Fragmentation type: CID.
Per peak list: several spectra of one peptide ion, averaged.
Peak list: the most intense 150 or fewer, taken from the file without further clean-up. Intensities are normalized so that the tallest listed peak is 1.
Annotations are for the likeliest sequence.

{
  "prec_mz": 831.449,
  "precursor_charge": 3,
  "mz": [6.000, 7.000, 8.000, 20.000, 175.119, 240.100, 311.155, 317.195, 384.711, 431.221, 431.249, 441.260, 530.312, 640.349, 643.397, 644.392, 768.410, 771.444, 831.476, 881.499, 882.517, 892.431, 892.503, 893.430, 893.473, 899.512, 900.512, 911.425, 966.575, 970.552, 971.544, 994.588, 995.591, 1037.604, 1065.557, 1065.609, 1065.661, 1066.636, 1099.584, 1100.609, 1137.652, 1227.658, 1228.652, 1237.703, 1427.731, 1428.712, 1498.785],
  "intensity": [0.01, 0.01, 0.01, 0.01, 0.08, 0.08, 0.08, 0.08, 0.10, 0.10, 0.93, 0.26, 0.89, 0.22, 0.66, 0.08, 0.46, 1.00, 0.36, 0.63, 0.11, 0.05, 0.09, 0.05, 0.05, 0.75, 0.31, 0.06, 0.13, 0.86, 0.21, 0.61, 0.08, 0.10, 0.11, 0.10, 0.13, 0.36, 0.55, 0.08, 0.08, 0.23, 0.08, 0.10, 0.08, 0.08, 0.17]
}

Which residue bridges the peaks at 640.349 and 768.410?
Delta = 128.061; match: glutamine (Q) (residue mass 128.059).

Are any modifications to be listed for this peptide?
No modification to report.

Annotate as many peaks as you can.
175.12: y1
317.20: y3
384.71: b7(2+)
431.25: y4
441.26: b8(2+)
530.31: y5
640.35: b6
643.40: y6
644.39: y6 iso1
768.41: b7
771.44: y7
881.50: b8
882.52: y8-NH3
899.51: y8
900.51: y8 iso1
970.55: y9
971.54: y9 iso1
994.59: b9
995.59: b9 iso1
1065.61: b10
1099.58: y10
1227.66: y11
1228.65: y11 iso1
1427.73: y13
1428.71: y13 iso1
1498.79: y14

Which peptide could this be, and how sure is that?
{"RQGGIQQLLAAEQEAQQIVNAAR": "confident"}